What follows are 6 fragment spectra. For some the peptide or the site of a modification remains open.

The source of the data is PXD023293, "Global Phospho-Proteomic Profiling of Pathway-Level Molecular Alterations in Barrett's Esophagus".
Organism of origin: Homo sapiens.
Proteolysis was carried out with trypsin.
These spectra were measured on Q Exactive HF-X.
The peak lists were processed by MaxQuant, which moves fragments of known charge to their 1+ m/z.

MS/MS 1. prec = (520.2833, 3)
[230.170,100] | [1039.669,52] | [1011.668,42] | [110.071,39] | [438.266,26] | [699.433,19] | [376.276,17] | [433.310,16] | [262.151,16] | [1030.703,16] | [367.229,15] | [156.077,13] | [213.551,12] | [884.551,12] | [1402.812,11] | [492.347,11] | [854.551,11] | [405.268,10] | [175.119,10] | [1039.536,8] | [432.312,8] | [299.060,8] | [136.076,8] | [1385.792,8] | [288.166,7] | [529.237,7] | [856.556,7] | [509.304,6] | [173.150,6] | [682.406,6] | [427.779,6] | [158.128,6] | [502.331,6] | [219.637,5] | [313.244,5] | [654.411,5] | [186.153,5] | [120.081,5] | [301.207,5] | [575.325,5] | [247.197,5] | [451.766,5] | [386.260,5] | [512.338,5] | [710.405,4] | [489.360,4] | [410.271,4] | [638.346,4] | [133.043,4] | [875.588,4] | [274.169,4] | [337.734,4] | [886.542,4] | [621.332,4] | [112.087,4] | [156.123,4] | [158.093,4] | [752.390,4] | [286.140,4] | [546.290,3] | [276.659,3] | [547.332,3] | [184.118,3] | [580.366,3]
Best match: no reliable match

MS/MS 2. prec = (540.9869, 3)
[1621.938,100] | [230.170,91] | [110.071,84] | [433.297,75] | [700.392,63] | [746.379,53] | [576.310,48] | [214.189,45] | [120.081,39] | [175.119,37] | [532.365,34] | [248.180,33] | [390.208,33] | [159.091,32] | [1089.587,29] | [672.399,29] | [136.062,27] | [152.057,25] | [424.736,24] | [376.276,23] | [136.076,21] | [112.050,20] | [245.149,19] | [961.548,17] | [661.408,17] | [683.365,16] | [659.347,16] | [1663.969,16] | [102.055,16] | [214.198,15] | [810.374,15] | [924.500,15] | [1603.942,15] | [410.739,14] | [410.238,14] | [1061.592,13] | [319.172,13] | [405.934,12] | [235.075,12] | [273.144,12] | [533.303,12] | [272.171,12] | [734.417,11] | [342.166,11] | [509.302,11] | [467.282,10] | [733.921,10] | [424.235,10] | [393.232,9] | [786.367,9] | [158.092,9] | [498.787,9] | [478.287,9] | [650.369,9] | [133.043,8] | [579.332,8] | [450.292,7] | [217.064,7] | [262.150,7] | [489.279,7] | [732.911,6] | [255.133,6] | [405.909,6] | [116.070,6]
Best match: [TMT6plex]-RANEFLEVGK[TMT6plex] [very likely, 90%]
Mods: a TMT 6/10/11-plex tag on the N-terminus and a TMT 6/10/11-plex tag on K10; Elemental formula: C67[13C]8H123N17[15N]2O20; Calculated mass: 1619.9401 Da; Mass error: -0.7 ppm; Protein match: Eukaryotic translation initiation factor 3 subunit A (EIF3A, Q14152); Organism: Homo sapiens; Order taken from the database: R1-E4
Fragment assignments: {"376.276": "y1", "433.297": "y2", "532.365": "y3", "661.408": "y4", "700.392": "b4", "424.235": "b5(2+)", "1089.587": "b7", "683.365": "b4-NH3", "672.399": "a4", "1061.592": "a7", "102.055": "imm. E", "120.081": "imm. F", "230.170": "whole tag"}

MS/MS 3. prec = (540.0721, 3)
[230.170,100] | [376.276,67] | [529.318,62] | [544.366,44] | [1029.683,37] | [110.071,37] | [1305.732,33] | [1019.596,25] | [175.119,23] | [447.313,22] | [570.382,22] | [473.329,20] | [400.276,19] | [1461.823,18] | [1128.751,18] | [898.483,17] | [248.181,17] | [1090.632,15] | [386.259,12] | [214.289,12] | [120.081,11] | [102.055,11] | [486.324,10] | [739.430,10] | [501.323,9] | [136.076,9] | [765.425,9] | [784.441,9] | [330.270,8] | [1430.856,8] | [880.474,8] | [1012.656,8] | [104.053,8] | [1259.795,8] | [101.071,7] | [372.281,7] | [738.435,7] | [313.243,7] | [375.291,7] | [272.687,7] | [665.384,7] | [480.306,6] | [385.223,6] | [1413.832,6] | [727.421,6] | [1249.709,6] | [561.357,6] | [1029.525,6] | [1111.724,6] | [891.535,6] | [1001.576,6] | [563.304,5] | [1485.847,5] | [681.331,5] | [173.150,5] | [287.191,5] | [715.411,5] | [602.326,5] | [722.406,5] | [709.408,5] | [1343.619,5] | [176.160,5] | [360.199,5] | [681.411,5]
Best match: unassigned

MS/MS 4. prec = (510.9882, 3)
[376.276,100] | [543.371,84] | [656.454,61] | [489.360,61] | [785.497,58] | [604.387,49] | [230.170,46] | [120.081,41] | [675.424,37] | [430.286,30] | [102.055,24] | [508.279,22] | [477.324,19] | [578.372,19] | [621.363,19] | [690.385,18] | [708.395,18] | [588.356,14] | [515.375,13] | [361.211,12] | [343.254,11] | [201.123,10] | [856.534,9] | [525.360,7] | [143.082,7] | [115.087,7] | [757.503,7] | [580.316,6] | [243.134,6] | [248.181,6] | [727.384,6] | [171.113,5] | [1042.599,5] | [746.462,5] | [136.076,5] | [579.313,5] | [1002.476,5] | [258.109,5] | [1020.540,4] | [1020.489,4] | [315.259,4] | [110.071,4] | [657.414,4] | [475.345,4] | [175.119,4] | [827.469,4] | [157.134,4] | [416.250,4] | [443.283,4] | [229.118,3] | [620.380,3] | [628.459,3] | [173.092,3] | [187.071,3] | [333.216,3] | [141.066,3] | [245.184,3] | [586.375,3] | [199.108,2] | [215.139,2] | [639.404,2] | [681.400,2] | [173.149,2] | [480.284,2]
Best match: unassigned

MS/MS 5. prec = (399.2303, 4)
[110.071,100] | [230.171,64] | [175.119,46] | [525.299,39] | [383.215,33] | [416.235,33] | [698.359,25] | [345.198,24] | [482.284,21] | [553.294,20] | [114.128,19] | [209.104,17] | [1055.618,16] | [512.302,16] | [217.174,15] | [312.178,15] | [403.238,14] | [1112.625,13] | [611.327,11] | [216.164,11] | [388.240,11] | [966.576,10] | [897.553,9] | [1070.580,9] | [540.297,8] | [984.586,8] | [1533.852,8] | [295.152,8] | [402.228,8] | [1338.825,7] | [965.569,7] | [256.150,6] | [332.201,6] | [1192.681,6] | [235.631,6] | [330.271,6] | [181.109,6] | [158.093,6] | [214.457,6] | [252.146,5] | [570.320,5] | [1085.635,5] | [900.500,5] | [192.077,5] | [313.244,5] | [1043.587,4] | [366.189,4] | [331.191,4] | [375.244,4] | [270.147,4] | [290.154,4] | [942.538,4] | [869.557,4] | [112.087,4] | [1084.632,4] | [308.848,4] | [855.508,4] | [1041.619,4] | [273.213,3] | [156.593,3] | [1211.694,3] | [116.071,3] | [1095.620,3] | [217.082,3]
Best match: no peptide assigned

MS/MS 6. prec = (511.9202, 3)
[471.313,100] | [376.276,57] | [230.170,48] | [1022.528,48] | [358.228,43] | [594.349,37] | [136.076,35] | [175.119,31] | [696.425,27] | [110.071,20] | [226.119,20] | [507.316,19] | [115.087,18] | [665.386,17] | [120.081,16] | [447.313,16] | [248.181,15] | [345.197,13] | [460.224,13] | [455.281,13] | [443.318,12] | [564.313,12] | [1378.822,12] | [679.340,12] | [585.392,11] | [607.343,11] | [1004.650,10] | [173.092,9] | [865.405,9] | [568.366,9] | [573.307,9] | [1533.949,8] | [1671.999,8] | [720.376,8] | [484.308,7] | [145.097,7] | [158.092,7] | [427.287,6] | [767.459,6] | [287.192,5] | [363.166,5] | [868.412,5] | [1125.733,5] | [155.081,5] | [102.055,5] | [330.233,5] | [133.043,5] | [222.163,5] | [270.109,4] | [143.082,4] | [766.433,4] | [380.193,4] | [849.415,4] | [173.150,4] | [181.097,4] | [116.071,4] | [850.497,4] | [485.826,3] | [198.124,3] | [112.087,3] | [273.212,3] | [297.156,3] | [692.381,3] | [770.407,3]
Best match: unidentified